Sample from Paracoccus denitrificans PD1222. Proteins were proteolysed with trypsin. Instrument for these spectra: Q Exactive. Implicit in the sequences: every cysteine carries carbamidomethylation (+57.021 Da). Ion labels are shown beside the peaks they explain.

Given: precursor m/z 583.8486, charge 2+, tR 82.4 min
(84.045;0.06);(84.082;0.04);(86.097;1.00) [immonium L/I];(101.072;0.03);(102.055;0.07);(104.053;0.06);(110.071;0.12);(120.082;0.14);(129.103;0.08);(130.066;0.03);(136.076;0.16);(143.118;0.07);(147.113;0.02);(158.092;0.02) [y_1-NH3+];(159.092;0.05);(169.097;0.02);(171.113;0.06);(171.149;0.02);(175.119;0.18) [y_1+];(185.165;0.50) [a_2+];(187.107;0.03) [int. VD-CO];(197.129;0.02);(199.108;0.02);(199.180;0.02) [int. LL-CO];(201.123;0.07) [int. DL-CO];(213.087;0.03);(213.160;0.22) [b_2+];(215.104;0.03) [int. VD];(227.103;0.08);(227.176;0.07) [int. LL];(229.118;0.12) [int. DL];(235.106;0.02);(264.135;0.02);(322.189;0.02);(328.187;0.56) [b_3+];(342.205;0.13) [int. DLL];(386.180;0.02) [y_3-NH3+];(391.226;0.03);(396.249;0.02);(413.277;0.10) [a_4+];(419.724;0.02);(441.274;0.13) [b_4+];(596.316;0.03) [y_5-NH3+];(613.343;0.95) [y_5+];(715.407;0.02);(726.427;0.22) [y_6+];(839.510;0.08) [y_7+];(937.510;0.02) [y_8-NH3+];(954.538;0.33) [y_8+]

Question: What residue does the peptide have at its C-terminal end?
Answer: R, arginine.

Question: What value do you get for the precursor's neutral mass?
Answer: 1165.683 Da = 2 × (m/z − 1.00728).

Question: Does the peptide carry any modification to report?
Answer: None to report.

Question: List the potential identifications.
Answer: LVDLLPLNNR
Confidence in the match: 99%
Could also be: n/a

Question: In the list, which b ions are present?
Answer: b2, b3 and b4.